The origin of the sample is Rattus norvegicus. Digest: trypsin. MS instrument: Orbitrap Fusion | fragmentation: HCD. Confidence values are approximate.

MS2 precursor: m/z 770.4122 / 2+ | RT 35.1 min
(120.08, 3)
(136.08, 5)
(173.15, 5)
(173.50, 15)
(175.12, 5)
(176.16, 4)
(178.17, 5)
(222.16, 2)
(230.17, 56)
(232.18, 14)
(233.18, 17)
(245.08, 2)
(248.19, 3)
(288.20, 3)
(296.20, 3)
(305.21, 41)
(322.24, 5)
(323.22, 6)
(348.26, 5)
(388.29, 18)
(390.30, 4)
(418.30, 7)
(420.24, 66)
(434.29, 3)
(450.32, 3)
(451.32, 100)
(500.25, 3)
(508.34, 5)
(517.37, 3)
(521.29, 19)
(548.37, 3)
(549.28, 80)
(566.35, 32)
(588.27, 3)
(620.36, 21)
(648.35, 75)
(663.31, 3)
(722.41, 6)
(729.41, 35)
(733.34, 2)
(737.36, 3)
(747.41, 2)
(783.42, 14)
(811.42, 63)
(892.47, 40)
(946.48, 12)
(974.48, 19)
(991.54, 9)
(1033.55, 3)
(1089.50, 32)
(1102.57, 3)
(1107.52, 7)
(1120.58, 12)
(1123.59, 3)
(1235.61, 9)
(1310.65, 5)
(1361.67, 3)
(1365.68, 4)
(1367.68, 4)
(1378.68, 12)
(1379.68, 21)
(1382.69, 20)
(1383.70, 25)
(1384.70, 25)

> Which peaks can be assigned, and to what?
451.32: y1 +K[+304.2071]
566.35: y2 +D
729.41: y3 +Y
892.47: y4 +Y
991.54: y5 +V
1120.58: y6 +E
420.24: b1 +[+304.2071]-D
549.28: b2 +E
648.35: b3 +V
811.42: b4 +Y
974.48: b5 +Y
1089.50: b6 +D
434.29: y1-NH3
1102.57: y6-H2O
521.29: a2
620.36: a3
783.42: a4
946.48: a5
136.08: imm(Y)
305.21: cleaved tag

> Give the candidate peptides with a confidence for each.
[+304.2071]-DEVYYDK[+304.2071] 99%

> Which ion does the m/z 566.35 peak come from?
m/z 566.35 is due to y2, that is, the last 2 residues (DK), charge 1+.